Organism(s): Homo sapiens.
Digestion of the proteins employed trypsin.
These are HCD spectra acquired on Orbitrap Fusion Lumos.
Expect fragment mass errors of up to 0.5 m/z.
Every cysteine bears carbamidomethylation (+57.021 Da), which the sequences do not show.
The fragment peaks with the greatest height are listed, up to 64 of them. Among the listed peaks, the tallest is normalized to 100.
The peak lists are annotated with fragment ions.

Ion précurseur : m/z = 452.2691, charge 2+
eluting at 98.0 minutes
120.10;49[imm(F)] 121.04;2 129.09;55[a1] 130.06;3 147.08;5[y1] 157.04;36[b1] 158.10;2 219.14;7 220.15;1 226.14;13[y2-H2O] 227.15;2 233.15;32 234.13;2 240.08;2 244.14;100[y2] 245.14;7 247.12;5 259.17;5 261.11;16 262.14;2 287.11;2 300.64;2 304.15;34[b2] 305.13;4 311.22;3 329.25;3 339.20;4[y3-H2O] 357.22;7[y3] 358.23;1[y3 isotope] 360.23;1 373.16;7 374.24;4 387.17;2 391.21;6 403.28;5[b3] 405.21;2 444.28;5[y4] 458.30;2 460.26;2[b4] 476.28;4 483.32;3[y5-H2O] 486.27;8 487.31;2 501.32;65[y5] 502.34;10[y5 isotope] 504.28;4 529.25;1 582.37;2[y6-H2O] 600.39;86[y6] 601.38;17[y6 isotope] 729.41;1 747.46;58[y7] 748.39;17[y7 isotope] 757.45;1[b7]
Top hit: [+43.0058]-LFVGSIPK
P(correct): 85%
Alternative assignments: none of these - 15%
Elemental formula: C43H70N10O11
Monoisotopic mass: 902.5226 Da
Backbone bonds with an ion: 7 of 7
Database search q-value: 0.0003
Precursor neutral mass: 902.524 Da